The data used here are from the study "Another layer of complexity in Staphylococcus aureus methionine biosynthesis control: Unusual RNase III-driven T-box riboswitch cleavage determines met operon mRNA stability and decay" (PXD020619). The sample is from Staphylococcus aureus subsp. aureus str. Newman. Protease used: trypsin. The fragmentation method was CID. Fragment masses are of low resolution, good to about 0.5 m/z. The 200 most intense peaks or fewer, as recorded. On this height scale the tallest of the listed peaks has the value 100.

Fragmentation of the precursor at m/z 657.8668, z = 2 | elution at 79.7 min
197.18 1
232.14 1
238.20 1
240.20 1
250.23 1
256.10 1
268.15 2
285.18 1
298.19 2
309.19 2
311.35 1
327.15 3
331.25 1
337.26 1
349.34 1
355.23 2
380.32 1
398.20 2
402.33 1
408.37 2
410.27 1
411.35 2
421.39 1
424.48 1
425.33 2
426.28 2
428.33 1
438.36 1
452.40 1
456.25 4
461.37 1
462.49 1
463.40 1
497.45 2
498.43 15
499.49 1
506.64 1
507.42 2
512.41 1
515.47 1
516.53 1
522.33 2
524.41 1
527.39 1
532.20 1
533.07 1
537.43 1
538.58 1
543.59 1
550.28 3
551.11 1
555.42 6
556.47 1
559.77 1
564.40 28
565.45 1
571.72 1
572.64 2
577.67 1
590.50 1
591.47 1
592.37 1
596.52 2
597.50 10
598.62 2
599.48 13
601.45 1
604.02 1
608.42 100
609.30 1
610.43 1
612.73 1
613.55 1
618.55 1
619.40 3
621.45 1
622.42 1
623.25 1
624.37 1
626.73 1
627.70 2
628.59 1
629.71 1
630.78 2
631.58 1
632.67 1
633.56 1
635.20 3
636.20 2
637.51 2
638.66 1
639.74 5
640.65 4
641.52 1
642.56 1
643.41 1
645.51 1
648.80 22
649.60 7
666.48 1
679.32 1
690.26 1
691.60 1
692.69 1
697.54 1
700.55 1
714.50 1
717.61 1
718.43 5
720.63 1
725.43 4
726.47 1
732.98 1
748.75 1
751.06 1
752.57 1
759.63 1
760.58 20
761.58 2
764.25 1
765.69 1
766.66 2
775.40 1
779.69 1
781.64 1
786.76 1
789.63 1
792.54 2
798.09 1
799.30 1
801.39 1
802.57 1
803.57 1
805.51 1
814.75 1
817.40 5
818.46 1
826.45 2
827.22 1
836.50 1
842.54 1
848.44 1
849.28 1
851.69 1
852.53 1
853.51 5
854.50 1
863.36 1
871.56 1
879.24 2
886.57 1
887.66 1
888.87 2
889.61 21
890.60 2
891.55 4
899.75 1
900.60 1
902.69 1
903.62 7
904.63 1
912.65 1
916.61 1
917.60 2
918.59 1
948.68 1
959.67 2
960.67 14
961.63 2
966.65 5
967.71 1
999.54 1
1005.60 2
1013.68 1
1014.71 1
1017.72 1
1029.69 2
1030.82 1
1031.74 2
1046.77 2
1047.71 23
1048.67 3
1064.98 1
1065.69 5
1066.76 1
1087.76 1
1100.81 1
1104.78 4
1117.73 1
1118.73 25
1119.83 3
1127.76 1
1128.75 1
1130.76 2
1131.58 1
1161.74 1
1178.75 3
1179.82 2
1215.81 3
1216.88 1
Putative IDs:
* VPASAEYVSLIR[+10.0083] | 99%
Mods: a heavy SILAC label on R12
Elemental formula: C53[13C]6H97N11[15N]4O18
Theoretical neutral mass: 1313.7219 Da
Matched intensity: 56%
Cleavages seen: 10 of 11
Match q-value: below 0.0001
From protein: Serine-protein kinase RsbW (rsbW, A6QIR1)
Neutral mass: 1313.719 Da
Residues the ladder does not order: none
Identified fragments: y3 = 411.35 | y4 = 498.43 | y5 = 597.50 | y6 = 760.58 | y7 = 889.61 | y8 = 960.67 | y9 = 1047.71 | y10 = 1118.73 | y11 = 1215.81 | y11(2+) = 608.42 | b3 = 268.15 | b5 = 426.28 | b6 = 555.42 | b7 = 718.43 | b8 = 817.40 | b11 = 1130.76 | y11-18(2+) = 599.48 | b5-18 = 408.37 | prec-18(2+) = 648.80 | y4 iso1 = 499.49 | b6 iso1 = 556.47 | y5 iso1 = 598.62 | y6 iso1 = 761.58 | b8 iso1 = 818.46 | y7 iso1 = 890.60 | y8 iso1 = 961.63 | y9 iso1 = 1048.67 | y10 iso1 = 1119.83 | b11 iso1 = 1131.58 | y11 iso1 = 1216.88